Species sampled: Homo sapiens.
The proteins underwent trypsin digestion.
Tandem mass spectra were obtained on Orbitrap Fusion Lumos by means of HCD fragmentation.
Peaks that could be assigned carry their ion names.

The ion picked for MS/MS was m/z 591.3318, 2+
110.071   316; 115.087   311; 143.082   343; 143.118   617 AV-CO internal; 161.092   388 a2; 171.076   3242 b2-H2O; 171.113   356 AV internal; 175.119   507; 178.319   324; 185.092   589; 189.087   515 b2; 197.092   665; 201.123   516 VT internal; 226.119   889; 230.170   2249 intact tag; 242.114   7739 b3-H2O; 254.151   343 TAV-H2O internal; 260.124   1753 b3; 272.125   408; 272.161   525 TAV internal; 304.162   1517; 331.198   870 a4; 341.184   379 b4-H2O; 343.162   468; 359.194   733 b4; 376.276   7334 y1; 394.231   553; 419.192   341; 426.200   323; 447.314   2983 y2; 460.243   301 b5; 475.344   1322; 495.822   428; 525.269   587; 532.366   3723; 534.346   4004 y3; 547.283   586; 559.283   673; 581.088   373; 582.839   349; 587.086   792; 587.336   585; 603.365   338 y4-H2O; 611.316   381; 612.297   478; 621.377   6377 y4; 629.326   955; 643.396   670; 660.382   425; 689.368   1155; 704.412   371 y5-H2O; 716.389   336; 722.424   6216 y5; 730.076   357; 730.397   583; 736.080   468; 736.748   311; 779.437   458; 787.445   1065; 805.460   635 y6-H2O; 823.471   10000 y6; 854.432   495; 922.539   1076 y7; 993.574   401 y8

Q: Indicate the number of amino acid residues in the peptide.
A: 10 residues long.

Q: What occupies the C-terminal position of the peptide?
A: Lysine, i.e. K.

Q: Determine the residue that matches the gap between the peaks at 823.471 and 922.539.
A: For a gap of 99.068, the match is valine (V), with residue mass 99.068.

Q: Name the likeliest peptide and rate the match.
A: STAVTTSSAK[+229.1629]
Conf.: high, 99%
Next best: none found